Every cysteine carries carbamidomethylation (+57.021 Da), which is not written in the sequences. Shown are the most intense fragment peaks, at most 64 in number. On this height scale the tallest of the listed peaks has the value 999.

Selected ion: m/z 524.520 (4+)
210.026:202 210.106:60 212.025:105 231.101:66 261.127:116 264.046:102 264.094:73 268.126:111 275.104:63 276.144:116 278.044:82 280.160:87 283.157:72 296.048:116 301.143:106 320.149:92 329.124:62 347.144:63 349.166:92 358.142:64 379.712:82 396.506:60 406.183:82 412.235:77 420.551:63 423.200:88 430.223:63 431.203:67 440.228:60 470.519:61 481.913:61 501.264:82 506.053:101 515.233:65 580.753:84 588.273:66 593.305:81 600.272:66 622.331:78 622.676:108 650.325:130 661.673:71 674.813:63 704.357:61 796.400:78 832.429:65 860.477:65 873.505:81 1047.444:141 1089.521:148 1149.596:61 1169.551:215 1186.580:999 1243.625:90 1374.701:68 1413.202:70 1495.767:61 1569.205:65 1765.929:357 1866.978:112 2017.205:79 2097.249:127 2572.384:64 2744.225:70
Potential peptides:
  DDVNRPVIPNDRITEADR: highly likely
Modifications: none | Elemental formula: C86H143N29O32 | Monoisotopic mass: 2094.0454 Da | Bonds covered: 8 of 17 | Protein match: Large ribosomal subunit protein mL46 (MRPL17, P36528) | Residues: 134-151 | Taxon: Saccharomyces cerevisiae | Neutral mass: 2094.051 Da | Order not fixed by the main ion series: N4-R5, N10-R12, I13-R18
Peak identities: 704.357 y6 | 1089.521 y9 | 1186.580 y10 | 650.325 y11²⁺ | 1495.767 y13 | 1765.929 y15 | 622.331 y16³⁺ | 600.272 b5 | 349.166 b6²⁺ | 796.400 b7 | 1169.551 y10-NH3 | 1374.701 b12-NH3

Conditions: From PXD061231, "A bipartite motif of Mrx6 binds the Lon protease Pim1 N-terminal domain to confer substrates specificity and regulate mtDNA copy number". Taxon: Saccharomyces cerevisiae. The sample: material: mitochondria. Enzymatic digestion was performed using trypsin. Tandem mass spectra were obtained on impact II. Charge deconvolution was applied to those fragments whose charge was readable.